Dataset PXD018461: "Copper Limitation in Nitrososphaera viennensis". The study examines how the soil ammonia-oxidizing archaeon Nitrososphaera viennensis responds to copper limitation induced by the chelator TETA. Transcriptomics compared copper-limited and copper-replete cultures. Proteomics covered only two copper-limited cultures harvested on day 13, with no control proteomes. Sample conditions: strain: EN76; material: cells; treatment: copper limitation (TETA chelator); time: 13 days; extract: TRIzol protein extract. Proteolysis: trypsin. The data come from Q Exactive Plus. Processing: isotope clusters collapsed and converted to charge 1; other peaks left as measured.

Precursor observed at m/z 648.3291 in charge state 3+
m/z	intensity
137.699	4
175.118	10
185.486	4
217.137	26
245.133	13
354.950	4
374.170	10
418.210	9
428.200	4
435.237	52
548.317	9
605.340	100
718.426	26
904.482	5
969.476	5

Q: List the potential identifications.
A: MLEVSQGFFDALGIPYR (0.99)

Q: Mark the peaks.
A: 175.118 = y(1), 435.237 = y(3), 548.317 = y(4), 605.340 = y(5), 718.426 = y(6), 904.482 = y(8), 245.133 = b(2), 374.170 = b(3), 418.210 = y(3)-NH3, 217.137 = a(2)

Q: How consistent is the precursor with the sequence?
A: We calculate m/z 648.3292, so the error is -0.2 ppm.